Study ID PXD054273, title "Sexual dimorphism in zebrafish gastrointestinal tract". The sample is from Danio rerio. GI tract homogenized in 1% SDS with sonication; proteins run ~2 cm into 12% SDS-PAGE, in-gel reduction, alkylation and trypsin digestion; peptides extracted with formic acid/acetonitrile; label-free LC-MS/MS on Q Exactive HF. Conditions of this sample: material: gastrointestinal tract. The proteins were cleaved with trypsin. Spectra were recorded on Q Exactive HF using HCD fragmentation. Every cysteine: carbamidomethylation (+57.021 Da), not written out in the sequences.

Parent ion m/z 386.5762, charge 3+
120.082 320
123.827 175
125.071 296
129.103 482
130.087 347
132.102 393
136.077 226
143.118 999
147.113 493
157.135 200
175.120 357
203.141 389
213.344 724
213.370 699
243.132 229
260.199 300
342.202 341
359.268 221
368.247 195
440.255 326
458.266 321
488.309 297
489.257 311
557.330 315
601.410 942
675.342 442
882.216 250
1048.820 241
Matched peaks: y1 +K (147.113); y2 +I (260.199); y3 +V (359.268); y4 +E (488.309); b4 (458.266); b5 +V (557.330); y1-H2O (129.103); y1-NH3 (130.087); b4-H2O (440.255); int(VLE) (342.202)
Peptide matches:
1. KEVTVLEVIK	very strong
Molecular formula: C53H96N12O16
Theoretical neutral mass: 1156.7067 Da
Explained intensity: 32%
Backbone bonds with an ion: 6 of 9
From protein: Major vault protein (mvp, Q6P3L0)
Residues: 159-168
Taxon: Danio rerio
Observed mass: 1156.707 Da
Order taken from the database: K1-T4